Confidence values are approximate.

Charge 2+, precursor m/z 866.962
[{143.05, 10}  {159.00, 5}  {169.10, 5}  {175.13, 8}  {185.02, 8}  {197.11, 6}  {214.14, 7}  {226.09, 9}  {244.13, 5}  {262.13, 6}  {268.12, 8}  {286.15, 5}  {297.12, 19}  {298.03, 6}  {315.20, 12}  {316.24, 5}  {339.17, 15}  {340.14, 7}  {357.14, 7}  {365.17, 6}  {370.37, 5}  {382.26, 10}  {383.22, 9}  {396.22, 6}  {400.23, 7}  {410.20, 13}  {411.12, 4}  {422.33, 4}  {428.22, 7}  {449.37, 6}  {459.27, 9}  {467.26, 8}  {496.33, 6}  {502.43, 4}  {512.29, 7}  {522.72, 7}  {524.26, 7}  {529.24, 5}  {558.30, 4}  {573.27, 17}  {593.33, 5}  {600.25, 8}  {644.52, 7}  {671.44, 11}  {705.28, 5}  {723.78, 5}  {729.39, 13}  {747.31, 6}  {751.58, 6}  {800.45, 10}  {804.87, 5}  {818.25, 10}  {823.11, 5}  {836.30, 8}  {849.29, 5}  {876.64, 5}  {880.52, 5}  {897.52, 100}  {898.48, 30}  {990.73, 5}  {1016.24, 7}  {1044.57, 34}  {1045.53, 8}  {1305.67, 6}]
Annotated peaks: 897.52 (y9); 1044.57 (y10); 898.48 (y9 M+1); 297.12 (b4-H2O); 573.27 (y5); 410.20 (b5-H2O); 729.39 (y7); 315.20 (b4); 671.44 (b8-H2O); 800.45 (y8); 143.05 (b2); 459.27 (y4); 1045.53 (y10 M+1); 836.30 (b9); 467.26 (b6-H2O); 175.13 (y1); 524.26 (b7-H2O); 214.14 (b3); 400.23 (a5); 428.22 (b5); 197.11 (b3-NH3); 449.37 (y9^2); 1305.67 (y13); 880.52 (y9-NH3); 411.12 (b5-H2O M+1)
Top candidate: AAATLGGFFPAGVNGNLR (near certain, 99%)
Molecular formula: C78H121N23O22
Calculated mass: 1731.9057 Da
Matched intensity: 59%
Cleavages seen: 11 of 17
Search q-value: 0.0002
Observed mass: 1731.909 Da
Order not fixed by the main ion series: G6-F8, G12-V13, G15-L17

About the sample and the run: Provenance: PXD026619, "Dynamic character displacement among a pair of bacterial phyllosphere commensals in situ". Species listed for the study: Rhizobium sp. Leaf68 and Sphingomonas sp. Leaf257. Protein digestion was performed with trypsin. Tandem mass spectra were obtained on Orbitrap Fusion by means of HCD fragmentation. Fragment masses are of low resolution, good to about 0.5 m/z.